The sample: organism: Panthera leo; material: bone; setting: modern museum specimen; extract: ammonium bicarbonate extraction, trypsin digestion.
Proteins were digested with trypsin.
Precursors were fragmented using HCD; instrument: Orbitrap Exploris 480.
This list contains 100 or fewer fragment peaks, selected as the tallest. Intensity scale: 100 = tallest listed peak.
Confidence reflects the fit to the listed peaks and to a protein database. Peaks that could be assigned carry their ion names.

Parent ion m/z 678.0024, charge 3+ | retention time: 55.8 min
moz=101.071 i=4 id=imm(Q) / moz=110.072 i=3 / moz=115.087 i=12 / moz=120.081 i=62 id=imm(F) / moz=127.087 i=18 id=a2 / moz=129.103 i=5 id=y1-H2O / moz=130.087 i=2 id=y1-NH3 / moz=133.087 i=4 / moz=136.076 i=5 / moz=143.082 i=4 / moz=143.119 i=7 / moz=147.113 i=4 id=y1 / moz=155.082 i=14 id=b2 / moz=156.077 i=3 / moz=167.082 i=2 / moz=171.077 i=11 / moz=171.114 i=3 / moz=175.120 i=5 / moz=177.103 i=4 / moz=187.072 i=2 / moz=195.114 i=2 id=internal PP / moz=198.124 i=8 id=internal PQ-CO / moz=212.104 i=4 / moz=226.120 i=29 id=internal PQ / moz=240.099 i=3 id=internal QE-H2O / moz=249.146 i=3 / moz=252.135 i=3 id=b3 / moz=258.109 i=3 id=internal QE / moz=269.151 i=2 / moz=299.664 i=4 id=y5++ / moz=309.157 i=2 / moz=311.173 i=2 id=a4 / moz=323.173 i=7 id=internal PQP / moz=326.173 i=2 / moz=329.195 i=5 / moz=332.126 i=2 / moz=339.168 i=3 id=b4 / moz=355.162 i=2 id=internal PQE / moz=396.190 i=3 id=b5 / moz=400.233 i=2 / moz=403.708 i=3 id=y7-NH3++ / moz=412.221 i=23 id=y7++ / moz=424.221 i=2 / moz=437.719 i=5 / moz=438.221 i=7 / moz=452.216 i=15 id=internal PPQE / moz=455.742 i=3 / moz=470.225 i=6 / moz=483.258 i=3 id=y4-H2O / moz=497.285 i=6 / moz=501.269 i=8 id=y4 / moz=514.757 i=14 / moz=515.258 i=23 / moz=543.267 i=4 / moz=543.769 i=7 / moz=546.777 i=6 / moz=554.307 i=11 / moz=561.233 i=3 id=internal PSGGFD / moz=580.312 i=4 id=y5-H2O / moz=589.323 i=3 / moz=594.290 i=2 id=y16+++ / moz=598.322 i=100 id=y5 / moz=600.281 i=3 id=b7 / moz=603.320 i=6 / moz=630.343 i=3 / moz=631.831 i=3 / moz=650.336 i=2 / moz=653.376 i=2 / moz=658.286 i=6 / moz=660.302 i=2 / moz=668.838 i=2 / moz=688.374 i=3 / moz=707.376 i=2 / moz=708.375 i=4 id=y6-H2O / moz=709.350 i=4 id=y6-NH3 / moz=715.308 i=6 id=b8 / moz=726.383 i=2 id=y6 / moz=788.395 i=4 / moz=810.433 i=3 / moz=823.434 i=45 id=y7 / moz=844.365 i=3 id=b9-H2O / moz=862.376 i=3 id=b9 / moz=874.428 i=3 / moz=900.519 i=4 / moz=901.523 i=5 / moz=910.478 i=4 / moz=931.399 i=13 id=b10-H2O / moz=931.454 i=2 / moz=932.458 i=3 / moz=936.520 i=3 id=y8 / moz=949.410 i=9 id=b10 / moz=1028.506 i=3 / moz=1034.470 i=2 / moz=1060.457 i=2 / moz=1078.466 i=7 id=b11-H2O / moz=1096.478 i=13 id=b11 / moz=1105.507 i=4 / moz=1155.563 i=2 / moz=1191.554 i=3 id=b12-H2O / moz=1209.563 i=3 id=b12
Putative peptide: GPPSGGFDFSFLPQPPQEK
Est. probability: 99%
Other contenders: -
Precursor neutral mass: 2030.985 Da
Specificity: one end was not made by the enzyme
Order not fixed by the main ion series: G1-P2, G6-F7, P16-E18